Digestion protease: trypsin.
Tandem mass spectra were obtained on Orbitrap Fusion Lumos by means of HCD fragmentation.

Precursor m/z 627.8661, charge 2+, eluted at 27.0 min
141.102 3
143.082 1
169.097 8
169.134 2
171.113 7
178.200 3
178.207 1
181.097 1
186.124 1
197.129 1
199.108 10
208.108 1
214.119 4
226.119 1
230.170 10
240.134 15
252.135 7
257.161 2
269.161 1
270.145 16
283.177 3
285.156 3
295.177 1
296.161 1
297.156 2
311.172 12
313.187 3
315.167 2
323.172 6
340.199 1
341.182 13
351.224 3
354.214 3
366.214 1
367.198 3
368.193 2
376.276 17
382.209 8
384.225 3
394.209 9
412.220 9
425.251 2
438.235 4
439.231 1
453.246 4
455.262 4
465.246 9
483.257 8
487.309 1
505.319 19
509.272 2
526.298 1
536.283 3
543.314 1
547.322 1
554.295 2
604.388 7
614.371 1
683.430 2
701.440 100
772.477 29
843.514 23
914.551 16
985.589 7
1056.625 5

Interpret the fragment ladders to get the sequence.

A precursor at m/z 627.8661 with charge 2+ means a neutral mass of 1253.718 Da.

y ions read from the C-terminal end; the starting point is water plus a proton (19.018):
y1 376.276: +357.258 = K(+229.16)
y2 505.319: +129.043 = E
y3 604.388: +99.069 = V
y4 701.440: +97.052 = P
y5 772.477: +71.037 = A
y6 843.514: +71.037 = A
y7 914.551: +71.037 = A
y8 985.589: +71.038 = A
y9 1056.625: +71.036 = A
MH+ exceeds the last y ion by 198.10, corresponding to possibly P + T (order not shown)

Start at 1.007 (a proton) and follow the b series from the N-terminus:
b2 199.108: +198.101 = possibly P + T (order not shown)
b3 270.145: +71.037 = A
b4 341.182: +71.037 = A
b5 412.220: +71.038 = A
b6 483.257: +71.037 = A
b7 554.295: +71.038 = A

Reading, N- to C-terminus: [gap 198.101]AAAAAPVEK[TMT6plex] (unresolved stretches are given as masses).

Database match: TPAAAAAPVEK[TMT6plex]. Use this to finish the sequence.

198.101 Da is TP, whose residues add up to 198.100.
Total: 1253.718 Da calculated, 1253.718 Da from the precursor.

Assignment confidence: secure
Ions assigned:
376.276  y1
505.319  y2
604.388  y3
701.440  y4
772.477  y5
843.514  y6
914.551  y7
985.589  y8
1056.625  y9
199.108  b2
270.145  b3
341.182  b4
412.220  b5
483.257  b6
554.295  b7
487.309  y2-18
683.430  y4-18
181.097  b2-18
252.135  b3-18
323.172  b4-18
394.209  b5-18
465.246  b6-18
536.283  b7-18
171.113  a2
313.187  a4
384.225  a5
455.262  a6
526.298  a7
141.102  int PA-28
143.082  int AA
169.097  int PA
169.134  int PV-28
197.129  int PV
214.119  int AAA
240.134  int PAA
285.156  int AAAA
311.172  int PAAA
382.209  int PAAAA
453.246  int PAAAAA
230.170  cleaved tag